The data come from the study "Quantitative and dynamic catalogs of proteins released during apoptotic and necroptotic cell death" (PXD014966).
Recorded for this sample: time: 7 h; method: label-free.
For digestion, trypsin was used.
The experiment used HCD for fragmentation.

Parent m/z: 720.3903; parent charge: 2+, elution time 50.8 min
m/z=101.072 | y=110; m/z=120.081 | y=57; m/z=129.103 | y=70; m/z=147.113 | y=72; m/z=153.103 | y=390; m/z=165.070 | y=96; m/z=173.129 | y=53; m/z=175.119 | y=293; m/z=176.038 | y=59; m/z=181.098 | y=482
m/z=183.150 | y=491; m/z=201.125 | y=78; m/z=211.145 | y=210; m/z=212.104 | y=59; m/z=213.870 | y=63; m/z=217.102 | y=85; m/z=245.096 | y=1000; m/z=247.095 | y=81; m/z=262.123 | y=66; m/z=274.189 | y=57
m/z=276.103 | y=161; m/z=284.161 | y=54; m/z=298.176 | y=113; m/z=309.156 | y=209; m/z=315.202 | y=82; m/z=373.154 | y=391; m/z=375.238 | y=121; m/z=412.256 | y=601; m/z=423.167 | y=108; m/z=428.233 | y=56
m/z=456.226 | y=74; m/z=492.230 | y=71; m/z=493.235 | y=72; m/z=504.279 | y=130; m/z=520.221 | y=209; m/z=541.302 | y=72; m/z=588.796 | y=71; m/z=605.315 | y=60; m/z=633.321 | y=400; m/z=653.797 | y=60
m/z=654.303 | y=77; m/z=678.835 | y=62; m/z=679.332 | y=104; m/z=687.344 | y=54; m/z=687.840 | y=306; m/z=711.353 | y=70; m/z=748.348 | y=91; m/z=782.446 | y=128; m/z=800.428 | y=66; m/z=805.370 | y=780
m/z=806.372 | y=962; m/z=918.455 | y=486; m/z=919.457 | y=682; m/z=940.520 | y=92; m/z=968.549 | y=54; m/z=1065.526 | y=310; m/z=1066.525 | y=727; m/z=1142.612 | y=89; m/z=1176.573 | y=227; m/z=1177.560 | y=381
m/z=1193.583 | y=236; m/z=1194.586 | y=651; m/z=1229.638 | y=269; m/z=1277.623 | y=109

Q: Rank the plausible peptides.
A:
1. PLSSSSVLQEPPAK - almost certain, 99%

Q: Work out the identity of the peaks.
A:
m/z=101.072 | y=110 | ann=immonium Q; m/z=120.081 | y=57 | ann=?; m/z=129.103 | y=70 | ann=y1-H2O; m/z=147.113 | y=72 | ann=y1; m/z=153.103 | y=390 | ann=?; m/z=165.070 | y=96 | ann=?; m/z=173.129 | y=53 | ann=?; m/z=175.119 | y=293 | ann=?; m/z=176.038 | y=59 | ann=?; m/z=181.098 | y=482 | ann=?
m/z=183.150 | y=491 | ann=a2; m/z=201.125 | y=78 | ann=y2-NH3; m/z=211.145 | y=210 | ann=b2; m/z=212.104 | y=59 | ann=?; m/z=213.870 | y=63 | ann=?; m/z=217.102 | y=85 | ann=?; m/z=245.096 | y=1000 | ann=?; m/z=247.095 | y=81 | ann=?; m/z=262.123 | y=66 | ann=?; m/z=274.189 | y=57 | ann=?
m/z=276.103 | y=161 | ann=?; m/z=284.161 | y=54 | ann=?; m/z=298.176 | y=113 | ann=b3; m/z=309.156 | y=209 | ann=?; m/z=315.202 | y=82 | ann=y3; m/z=373.154 | y=391 | ann=?; m/z=375.238 | y=121 | ann=?; m/z=412.256 | y=601 | ann=y4; m/z=423.167 | y=108 | ann=?; m/z=428.233 | y=56 | ann=?
m/z=456.226 | y=74 | ann=?; m/z=492.230 | y=71 | ann=?; m/z=493.235 | y=72 | ann=?; m/z=504.279 | y=130 | ann=?; m/z=520.221 | y=209 | ann=?; m/z=541.302 | y=72 | ann=y5; m/z=588.796 | y=71 | ann=?; m/z=605.315 | y=60 | ann=?; m/z=633.321 | y=400 | ann=?; m/z=653.797 | y=60 | ann=?
m/z=654.303 | y=77 | ann=?; m/z=678.835 | y=62 | ann=?; m/z=679.332 | y=104 | ann=?; m/z=687.344 | y=54 | ann=?; m/z=687.840 | y=306 | ann=?; m/z=711.353 | y=70 | ann=?; m/z=748.348 | y=91 | ann=?; m/z=782.446 | y=128 | ann=y7; m/z=800.428 | y=66 | ann=?; m/z=805.370 | y=780 | ann=?
m/z=806.372 | y=962 | ann=?; m/z=918.455 | y=486 | ann=?; m/z=919.457 | y=682 | ann=?; m/z=940.520 | y=92 | ann=?; m/z=968.549 | y=54 | ann=y9; m/z=1065.526 | y=310 | ann=?; m/z=1066.525 | y=727 | ann=?; m/z=1142.612 | y=89 | ann=y11; m/z=1176.573 | y=227 | ann=?; m/z=1177.560 | y=381 | ann=?
m/z=1193.583 | y=236 | ann=?; m/z=1194.586 | y=651 | ann=?; m/z=1229.638 | y=269 | ann=y12; m/z=1277.623 | y=109 | ann=?